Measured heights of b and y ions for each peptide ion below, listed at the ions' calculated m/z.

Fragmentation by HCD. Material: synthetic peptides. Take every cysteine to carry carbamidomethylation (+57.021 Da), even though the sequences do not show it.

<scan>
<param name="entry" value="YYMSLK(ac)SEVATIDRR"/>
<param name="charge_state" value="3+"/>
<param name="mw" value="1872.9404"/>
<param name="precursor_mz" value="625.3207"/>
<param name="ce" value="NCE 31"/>
<productMz>166.1137 175.1190 327.1339 331.2201 480.2671 523.7831 608.8359 665.3779 708.8939 731.4158 774.4141 855.9458</productMz>
<height>2.0 19.0 17.0 17.0 1.0 8.0 15.0 16.0 56.0 4.0 100.0 24.0</height>
<ann>"y(2) 2+" "y(1)" "b(2)" "y(2)" "y(8) 2+" "y(9) 2+" "y(10) 2+" "y(11) 2+" "y(12) 2+" "y(6)" "y(13) 2+" "y(14) 2+"</ann>
</scan>

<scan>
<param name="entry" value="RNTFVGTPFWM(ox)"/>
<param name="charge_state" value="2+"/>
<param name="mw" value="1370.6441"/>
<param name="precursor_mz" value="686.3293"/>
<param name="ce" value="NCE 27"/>
<productMz>166.0532 309.6715 352.1326 437.2325 499.2010 519.2674 596.2537 603.8063 618.3358 675.3573 697.3014 754.3229 776.4050 853.3913 1020.5261 1206.6055</productMz>
<height>46.0 2.0 77.0 3.0 4.0 10.0 89.0 9.0 30.0 6.0 6.0 6.0 100.0 5.0 96.0 38.0</height>
<ann>"y(1)" "b(5) 2+" "y(2)" "b(8) 2+" "y(3)" "b(4)" "y(4)" "b(10) 2+" "b(5)" "b(6)" "y(5)" "y(6)" "b(7)" "y(7)" "b(9)" "b(10)"</ann>
</scan>

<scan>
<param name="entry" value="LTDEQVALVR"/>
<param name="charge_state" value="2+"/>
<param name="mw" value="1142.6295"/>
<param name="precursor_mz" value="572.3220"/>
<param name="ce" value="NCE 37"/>
<productMz>175.1190 215.1390 274.1874 330.1660 387.2714 458.3085 459.2086 557.3770 587.2672 685.4355 814.4781 929.5051 1030.5527</productMz>
<height>29.0 18.0 12.0 6.0 15.0 54.0 3.0 55.0 2.0 47.0 44.0 100.0 42.0</height>
<ann>"y(1)" "b(2)" "y(2)" "b(3)" "y(3)" "y(4)" "b(4)" "y(5)" "b(5)" "y(6)" "y(7)" "y(8)" "y(9)"</ann>
</scan>

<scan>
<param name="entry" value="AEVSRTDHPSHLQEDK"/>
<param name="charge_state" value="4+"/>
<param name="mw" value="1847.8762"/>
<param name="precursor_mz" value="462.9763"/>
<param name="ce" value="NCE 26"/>
<productMz>147.1128 201.0870 262.1397 316.6661 318.4944 364.1807 385.1956 391.1823 448.7147 477.2380 486.9077 517.2500 519.2409 529.9219 545.7675 550.2728 568.2642 593.2870 609.2865 632.3250 759.3632 769.3839 856.4159 896.4221 953.4687</productMz>
<height>7.0 21.0 8.0 3.0 1.0 3.0 3.0 1.0 5.0 31.0 2.0 24.0 4.0 3.0 11.0 100.0 6.0 36.0 5.0 5.0 7.0 3.0 3.0 2.0 3.0</height>
<ann>"y(1)" "b(2)" "y(2)" "y(5) 2+" "y(8) 3+" "y(9) 3+" "y(6) 2+" "y(3)" "b(8) 2+" "y(8) 2+" "b(13) 3+" "y(13) 3+" "y(4)" "b(14) 3+" "y(9) 2+" "y(14) 3+" "b(15) 3+" "y(15) 3+" "b(11) 2+" "y(5)" "b(7)" "y(6)" "y(7)" "b(8)" "y(8)"</ann>
</scan>

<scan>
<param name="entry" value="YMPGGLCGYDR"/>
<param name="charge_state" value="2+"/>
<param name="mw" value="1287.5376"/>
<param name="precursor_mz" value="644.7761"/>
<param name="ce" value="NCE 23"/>
<productMz>295.1111 497.7242 563.2444 670.2614 897.3883 994.4411</productMz>
<height>5.0 100.0 2.0 1.0 1.0 17.0</height>
<ann>"b(2)" "y(9) 2+" "y(10) 2+" "y(5)" "y(8)" "y(9)"</ann>
</scan>

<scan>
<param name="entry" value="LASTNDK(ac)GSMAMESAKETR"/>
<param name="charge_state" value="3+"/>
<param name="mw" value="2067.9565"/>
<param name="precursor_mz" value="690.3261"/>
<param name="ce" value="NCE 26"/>
<productMz>175.1190 185.1284 272.1605 276.1666 346.1903 405.2092 476.2318 511.7504 533.3042 577.2706 602.2780 604.3413 620.7867 649.2974 691.3734 734.3502 791.8636 820.4159 848.8851 899.4089 942.9249 951.4564 978.4435 1022.4935 1153.5341 1297.5875</productMz>
<height>1.0 27.0 9.0 8.0 1.0 5.0 3.0 6.0 2.0 4.0 1.0 3.0 10.0 54.0 6.0 39.0 36.0 6.0 64.0 39.0 100.0 5.0 26.0 5.0 3.0 4.0</height>
<ann>"y(1)" "b(2)" "b(3)" "y(2)" "y(6) 2+" "y(3)" "y(8) 2+" "y(9) 2+" "y(4)" "y(10) 2+" "b(6)" "y(5)" "y(11) 2+" "y(12) 2+" "y(6)" "y(13) 2+" "y(14) 2+" "y(7)" "y(15) 2+" "y(16) 2+" "y(17) 2+" "y(8)" "y(18) 2+" "y(9)" "y(10)" "y(12)"</ann>
</scan>